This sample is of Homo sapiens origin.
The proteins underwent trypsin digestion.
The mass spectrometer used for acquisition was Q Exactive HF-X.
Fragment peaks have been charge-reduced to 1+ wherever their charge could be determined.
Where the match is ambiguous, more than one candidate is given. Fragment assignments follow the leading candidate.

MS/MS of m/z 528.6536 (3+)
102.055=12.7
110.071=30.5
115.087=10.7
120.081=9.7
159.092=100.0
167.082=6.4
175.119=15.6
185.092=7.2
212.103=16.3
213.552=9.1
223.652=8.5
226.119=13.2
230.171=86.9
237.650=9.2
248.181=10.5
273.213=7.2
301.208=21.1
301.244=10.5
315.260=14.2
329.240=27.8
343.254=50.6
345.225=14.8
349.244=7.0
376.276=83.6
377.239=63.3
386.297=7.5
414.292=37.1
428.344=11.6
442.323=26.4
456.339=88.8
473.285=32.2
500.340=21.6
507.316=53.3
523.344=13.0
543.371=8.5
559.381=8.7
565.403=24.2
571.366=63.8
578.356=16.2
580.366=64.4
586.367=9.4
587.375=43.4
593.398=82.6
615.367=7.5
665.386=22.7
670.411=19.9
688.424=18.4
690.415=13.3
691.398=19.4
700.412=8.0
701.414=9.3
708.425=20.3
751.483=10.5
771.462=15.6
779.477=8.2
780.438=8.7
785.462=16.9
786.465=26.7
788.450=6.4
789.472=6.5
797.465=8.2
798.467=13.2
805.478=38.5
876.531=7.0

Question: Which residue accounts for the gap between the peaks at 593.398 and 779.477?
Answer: Gap of 186.079 observed, consistent with residue mass 186.079 for tryptophan (W).

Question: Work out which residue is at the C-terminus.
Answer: Lysine, K.

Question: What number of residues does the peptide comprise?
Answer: Residues: 9.

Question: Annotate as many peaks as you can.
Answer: 376.276: y1 | 523.344: y2 | 580.366: y3 | 708.425: y4 | 805.478: y5 | 343.254: b1 | 456.339: b2 | 593.398: b3 | 779.477: b4 | 876.531: b5 | 690.415: y4-H2O | 691.398: y4-NH3 | 788.450: y5-NH3 | 315.260: a1 | 428.344: a2 | 565.403: a3 | 751.483: a4 | 226.119: internal PQ | 110.071: imm(H) | 120.081: imm(F) | 159.092: imm(W) | 230.171: whole tag

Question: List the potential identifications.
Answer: (tmt)-LIHWPQGFK(tmt)
Conf.: confident

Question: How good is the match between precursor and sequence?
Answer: Calculated m/z 528.6536 implies an error of 0.0 ppm.

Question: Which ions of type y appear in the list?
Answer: y1, y2, y3, y4 and y5.